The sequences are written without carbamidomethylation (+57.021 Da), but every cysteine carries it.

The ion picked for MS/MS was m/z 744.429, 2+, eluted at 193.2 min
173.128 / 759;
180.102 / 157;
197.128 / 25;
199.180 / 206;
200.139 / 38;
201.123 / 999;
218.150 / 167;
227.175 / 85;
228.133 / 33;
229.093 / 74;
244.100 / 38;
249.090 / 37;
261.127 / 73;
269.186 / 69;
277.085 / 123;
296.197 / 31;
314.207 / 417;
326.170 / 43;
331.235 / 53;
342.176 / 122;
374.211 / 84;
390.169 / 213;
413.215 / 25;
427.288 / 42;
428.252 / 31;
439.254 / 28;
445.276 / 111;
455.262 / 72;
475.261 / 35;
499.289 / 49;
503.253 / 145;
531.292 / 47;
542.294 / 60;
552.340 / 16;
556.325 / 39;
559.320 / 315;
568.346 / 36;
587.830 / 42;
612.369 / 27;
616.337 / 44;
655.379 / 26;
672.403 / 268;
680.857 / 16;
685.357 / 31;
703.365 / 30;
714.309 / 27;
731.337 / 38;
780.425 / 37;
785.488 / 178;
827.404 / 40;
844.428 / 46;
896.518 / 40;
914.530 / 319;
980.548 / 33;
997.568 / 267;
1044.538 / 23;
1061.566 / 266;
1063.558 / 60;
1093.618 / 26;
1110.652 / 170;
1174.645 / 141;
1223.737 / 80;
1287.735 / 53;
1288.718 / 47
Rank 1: TVIIM(ox)ELINNIAK, favoured, 70%; or TVLIM(ox)ELINNIAK, outside chance, 30%
Annotated peaks for the leading candidate: 201.123 (b2), 173.128 (a2), 314.207 (b3), 914.530 (y8), 559.320 (y5), 672.403 (y6), 997.568 (y9-CH4SO), 1061.566 (y9), 390.169 (internal IM(ox)E), 199.180 (internal II-CO), 785.488 (y7), 1110.652 (y10-CH4SO), 218.150 (y2), 503.253 (internal IIM(ox)E), 1174.645 (y10), 277.085 (internal M(ox)E), 342.176 (internal INN), 445.276 (y4), 227.175 (internal II), 374.211 (internal IIM(ox)), 1223.737 (y11-CH4SO), 229.093 (internal NN), 261.127 (internal IM(ox)), 455.262 (internal LINN), 542.294 (y5-NH3), 331.235 (y3), 1287.735 (y11), 499.289 (y9-CH4SO^2), 531.292 (y9^2), 427.288 (b4), 587.830 (y10^2), 896.518 (y8-H2O), 200.139 (y2-H2O), 249.090 (internal M(ox)E-CO), 228.133 (internal IN), 296.197 (b3-H2O), 428.252 (y4-NH3), 685.357 (b6-H2O), 703.365 (b6), 1093.618 (b10-CH4SO), 655.379 (y6-NH3), 413.215 (internal NNIA), 1044.538 (y9-NH3)

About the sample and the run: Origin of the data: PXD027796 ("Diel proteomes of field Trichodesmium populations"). Conditions of this sample: organism: Trichodesmium; material: colonies of mixed morphology; setting: open ocean surface, subtropical Atlantic; extract: SDS protein extract, tryptic digest. Proteolysis was carried out with trypsin. The mass spectrometer was Q Exactive HF.